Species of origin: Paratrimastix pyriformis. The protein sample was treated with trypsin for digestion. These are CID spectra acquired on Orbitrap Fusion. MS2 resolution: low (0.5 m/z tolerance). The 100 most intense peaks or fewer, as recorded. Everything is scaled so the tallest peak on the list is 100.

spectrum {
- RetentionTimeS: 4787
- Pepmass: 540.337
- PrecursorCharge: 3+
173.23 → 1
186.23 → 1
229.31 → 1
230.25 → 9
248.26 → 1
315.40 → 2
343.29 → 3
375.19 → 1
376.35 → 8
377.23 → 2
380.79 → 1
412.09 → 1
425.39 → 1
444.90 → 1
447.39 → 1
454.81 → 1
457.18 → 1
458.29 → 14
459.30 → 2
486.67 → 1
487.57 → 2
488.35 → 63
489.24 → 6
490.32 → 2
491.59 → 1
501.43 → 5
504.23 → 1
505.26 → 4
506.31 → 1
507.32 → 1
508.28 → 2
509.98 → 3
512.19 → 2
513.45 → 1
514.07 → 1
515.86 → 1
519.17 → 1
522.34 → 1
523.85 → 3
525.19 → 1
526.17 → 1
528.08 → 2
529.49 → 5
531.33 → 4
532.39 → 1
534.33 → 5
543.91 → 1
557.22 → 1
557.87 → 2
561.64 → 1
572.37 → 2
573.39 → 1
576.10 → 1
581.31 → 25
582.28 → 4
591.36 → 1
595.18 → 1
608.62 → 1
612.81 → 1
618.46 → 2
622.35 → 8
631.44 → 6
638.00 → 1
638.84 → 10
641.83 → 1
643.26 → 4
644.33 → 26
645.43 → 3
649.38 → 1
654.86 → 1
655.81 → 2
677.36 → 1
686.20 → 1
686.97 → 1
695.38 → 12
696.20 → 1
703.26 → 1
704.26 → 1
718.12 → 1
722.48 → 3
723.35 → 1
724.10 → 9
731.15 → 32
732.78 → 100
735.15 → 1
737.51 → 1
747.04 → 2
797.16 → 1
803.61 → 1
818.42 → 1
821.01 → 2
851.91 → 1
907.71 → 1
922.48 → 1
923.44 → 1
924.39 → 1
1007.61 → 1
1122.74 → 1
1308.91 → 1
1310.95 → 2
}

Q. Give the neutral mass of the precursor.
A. It comes to 1617.989 Da, via (m/z − 1.00728) × 3.

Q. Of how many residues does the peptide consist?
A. 8 amino acid residues.

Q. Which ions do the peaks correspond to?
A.
343.29	b1
376.35	y1
377.23	y1 isotope
458.29	b2
459.30	b2 isotope
488.35	y4^2+
505.26	y2
506.31	y2 isotope
529.49	b3
534.33	prec-H2O^3+
581.31	y6^2+
618.46	y3
622.35	b7^2+
638.84	y7^2+
644.33	b4
645.43	b4 isotope

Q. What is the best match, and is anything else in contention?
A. [+229.1629]-IDADK[+229.1629]LEK[+229.1629]
Assignment confidence: 0.99

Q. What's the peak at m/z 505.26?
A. The ion y2 gives the peak at m/z 505.26; it corresponds to the last 2 residues (EK), charge 1+.

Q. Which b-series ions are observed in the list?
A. b1, b2, b3, b4 and b7.